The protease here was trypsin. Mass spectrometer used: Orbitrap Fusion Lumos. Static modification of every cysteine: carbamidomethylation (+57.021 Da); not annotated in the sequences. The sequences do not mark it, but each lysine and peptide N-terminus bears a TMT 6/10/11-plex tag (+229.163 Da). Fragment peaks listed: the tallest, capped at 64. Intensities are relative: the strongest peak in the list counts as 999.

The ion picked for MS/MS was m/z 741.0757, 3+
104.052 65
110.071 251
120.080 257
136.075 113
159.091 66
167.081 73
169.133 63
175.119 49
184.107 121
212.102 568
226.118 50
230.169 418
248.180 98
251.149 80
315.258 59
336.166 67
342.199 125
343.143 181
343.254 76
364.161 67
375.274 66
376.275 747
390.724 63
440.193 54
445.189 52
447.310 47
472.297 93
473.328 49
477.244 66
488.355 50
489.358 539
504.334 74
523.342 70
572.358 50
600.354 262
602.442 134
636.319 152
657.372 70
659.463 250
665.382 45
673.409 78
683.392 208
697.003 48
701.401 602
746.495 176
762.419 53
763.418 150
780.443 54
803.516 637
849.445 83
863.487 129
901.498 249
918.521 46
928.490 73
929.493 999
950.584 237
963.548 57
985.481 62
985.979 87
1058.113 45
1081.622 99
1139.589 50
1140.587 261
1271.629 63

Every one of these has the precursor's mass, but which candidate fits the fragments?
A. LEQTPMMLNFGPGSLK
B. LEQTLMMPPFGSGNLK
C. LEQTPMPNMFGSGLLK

Answer: C
The b and y ions that match come to 7 for A, 6 for B and 15 for C.

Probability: 99%
Fragment ions: b(6) at 929.49, y(1) at 376.28, y(6) at 803.52, b(4) at 701.40, PN internal at 212.10, y(2) at 489.36, whole tag at 230.17, b(3) at 600.35, b(8) at 1140.59, F immonium at 120.08, y(4) at 659.46, a(6) at 901.50, y(7) at 950.58, b(4)-H2O at 683.39, MPN internal at 343.14, y(5) at 746.50, y(3) at 602.44, PN-CO internal at 184.11, y(8) at 1081.62, b(2) at 472.30, a(4) at 673.41, b(1) at 343.25, M immonium at 104.05, b(9) at 1271.63, a(1) at 315.26, b(5)-H2O at 780.44, PMPN internal at 440.19, a(3) at 572.36